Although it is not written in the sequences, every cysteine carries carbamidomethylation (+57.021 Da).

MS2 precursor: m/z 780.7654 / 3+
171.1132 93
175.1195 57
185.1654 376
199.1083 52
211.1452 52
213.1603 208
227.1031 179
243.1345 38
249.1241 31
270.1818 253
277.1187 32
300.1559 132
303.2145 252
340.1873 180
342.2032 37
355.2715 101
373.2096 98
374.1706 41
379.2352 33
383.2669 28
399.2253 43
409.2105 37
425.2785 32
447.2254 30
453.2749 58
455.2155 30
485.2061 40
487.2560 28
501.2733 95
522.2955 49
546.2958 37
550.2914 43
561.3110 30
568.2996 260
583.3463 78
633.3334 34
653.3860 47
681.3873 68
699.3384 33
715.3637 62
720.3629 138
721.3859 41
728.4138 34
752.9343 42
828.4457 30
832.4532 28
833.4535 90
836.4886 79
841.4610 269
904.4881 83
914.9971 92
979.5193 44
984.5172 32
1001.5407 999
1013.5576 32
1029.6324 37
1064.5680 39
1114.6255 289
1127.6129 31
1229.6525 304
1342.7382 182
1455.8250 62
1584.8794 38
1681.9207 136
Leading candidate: LVGIEFPELLDLPALSQSDKR, 0.99
Modifications: none; Chemical formula: C106H174N26O33; Precursor mass error: +0.3 ppm; Matched intensity: 85%; Backbone bonds with an ion: 16 of 20; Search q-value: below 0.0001; Observed mass: 2339.274 Da; Residues the ladder does not order: L1-V2, P7-E8, Q17-D19
Fragment annotation: 1001.5407 (y9), 185.1654 (a2), 1229.6525 (y11), 1114.6255 (y10), 841.4610 (y15^2), 568.2996 (internal PELLD), 270.1818 (b3), 303.2145 (y2), 213.1603 (b2), 1342.7382 (y12), 340.1873 (internal PEL), 227.1031 (internal PE), 720.3629 (y6), 1681.9207 (y15), 300.1559 (internal GIE), 355.2715 (a4), 501.2733 (y9^2), 171.1132 (internal GI), 914.9971 (y16^2), 833.4535 (y7), 904.4881 (y8), 681.3873 (internal PELLDL), 1455.8250 (y13), 453.2749 (internal PELL), 175.1195 (y1), 199.1083 (internal PE-CO), 211.1452 (internal LP), 979.5193 (y17^2), 399.2253 (internal VGIE), 374.1706 (internal EFP), 1064.5680 (y19^2), 243.1345 (internal IE), 342.2032 (internal LLD), 728.4138 (y13^2), 633.3334 (y5), 984.5172 (y9-NH3), 277.1187 (internal EF), 249.1241 (internal EF-CO), 447.2254 (internal GIEF), 487.2560 (internal IEFP), 383.2669 (b4), 832.4532 (y15-H2O^2)
Probably mixed in: VLGQDPLIPPALLTSEIPLPEK, charge 3, m/z 780.79; its peaks: 373.2096 (y3), 583.3463 (y5), 836.4886 (b8), 1013.5576 (y9)

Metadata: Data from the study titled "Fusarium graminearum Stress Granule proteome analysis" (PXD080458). The sample under study is from Fusarium graminearum. Sample conditions: extract: stress granule-enriched fraction. Digestion enzyme: trypsin. The mass spectrometer used for acquisition was Q Exactive.